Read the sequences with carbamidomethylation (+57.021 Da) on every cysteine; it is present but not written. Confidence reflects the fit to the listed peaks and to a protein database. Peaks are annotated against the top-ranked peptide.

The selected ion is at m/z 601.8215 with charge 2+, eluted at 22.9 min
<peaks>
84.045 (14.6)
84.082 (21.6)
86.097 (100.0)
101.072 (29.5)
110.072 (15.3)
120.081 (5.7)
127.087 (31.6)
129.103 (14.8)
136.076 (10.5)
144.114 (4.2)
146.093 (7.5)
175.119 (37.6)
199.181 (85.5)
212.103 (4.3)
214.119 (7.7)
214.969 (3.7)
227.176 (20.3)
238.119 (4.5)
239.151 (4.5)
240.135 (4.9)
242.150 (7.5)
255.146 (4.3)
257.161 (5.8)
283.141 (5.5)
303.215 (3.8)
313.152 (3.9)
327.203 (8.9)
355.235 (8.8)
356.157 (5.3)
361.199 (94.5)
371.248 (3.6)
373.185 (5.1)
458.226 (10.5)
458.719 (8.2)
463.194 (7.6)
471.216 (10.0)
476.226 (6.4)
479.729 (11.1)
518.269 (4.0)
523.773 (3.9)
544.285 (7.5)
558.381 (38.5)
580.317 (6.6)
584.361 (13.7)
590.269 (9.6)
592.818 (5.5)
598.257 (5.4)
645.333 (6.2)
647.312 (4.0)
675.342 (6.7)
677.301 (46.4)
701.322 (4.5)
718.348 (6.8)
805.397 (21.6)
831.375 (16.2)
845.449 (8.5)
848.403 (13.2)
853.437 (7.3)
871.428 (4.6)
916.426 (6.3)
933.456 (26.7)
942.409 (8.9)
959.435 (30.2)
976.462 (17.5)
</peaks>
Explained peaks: y1 +R 175.119 | y2 +W 361.199 | y3 +D 476.226 | y4 +N 590.269 | y5 +S 677.301 | y6 +K(carb) 848.403 | y7 +Q 976.462 | b2 +LI 227.176 | b3 +Q 355.235 | y6-NH3 831.375 | y7-NH3 959.435 | y7-H2O++ 479.729 | a2 199.181 | precursor-H2O++ 592.818 | internal IQ 242.150 | internal K(carb)SN 373.185 | Imm-Q-NH3 84.045 | Imm-L/I 86.097 | Imm-Q 101.072
Call: LIQK(carb)SNDWR
Assignment confidence: 90%
Close rivals: n/a
PTMs: carbamylation on K4
Chemical formula: C52H83N17O16
Calculated monoisotopic mass: 1201.6204 Da
Error: +6.7 ppm
Share of listed intensity explained: 58%
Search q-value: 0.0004
From protein: Putative ABC transporter, auxiliary component, ATP-dependent toluene efflux transporter (NITINOP_1574, A0A0S4KRA5)
Location: 166-174
Taxon: Candidatus Nitrospira
Measured neutral mass: 1201.628 Da

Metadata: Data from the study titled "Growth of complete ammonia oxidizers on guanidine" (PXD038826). Origin (species): Candidatus Nitrospira inopinata. Digestion was done with trypsin. Fragmentation by HCD; spectra measured on Q Exactive HF.